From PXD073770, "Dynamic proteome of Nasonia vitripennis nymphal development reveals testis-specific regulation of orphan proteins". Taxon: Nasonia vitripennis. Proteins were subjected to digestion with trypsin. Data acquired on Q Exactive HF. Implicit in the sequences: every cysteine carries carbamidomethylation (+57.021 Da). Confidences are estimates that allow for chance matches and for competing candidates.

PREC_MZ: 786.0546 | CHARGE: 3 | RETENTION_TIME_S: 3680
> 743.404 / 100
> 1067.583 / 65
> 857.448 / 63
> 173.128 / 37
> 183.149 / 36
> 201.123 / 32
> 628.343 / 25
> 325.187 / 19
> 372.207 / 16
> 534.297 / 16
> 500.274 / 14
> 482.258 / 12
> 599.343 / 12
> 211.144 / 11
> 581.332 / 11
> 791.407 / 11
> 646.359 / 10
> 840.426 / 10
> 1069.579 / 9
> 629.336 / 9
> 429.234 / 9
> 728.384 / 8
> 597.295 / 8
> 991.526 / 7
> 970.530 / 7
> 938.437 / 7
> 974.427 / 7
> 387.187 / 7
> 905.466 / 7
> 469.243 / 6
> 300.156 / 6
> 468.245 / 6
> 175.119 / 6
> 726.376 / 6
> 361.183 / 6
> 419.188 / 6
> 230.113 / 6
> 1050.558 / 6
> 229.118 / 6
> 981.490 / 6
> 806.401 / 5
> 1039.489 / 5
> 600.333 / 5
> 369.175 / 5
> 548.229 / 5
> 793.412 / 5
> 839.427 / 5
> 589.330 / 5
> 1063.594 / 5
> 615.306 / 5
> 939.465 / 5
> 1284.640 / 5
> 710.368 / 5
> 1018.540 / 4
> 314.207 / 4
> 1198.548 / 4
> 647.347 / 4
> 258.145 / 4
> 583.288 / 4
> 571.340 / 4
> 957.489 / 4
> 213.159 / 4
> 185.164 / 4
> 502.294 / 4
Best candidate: TVIDAVETQDGCPINPGSNLQK - secure
Modified residues: only the fixed ones | Calculated mass: 2355.1376 Da | Precursor error: +1.8 ppm | Neutral mass: 2355.142 Da | Stretches of unproven order: T1-V2, T8-Q9, G11-C12, N19-K22
Interpreted peaks: 502.294: y4, 589.330: y5, 646.359: y6, 743.404: y7, 372.207: y7 2+, 857.448: y8, 970.530: y9, 1067.583: y10, 534.297: y10 2+, 1284.640: y12, 201.123: b2, 314.207: b3, 429.234: b4, 500.274: b5, 599.343: b6, 728.384: b7, 957.489: b9, 258.145: y2-NH3, 628.343: y6-H2O, 726.376: y7-NH3, 839.427: y8-H2O, 840.426: y8-NH3, 1050.558: y10-NH3, 482.258: b5-H2O, 581.332: b6-H2O, 710.368: b7-H2O, 173.128: a2, 183.149: int PI-CO, 185.164: int VI-CO, 211.144: int PI, 213.159: int VI, 229.118: int ID, 230.113: int TQ, 300.156: int IDA, 325.187: int PIN, 469.243: int PGSNL, 597.295: int PGSNLQ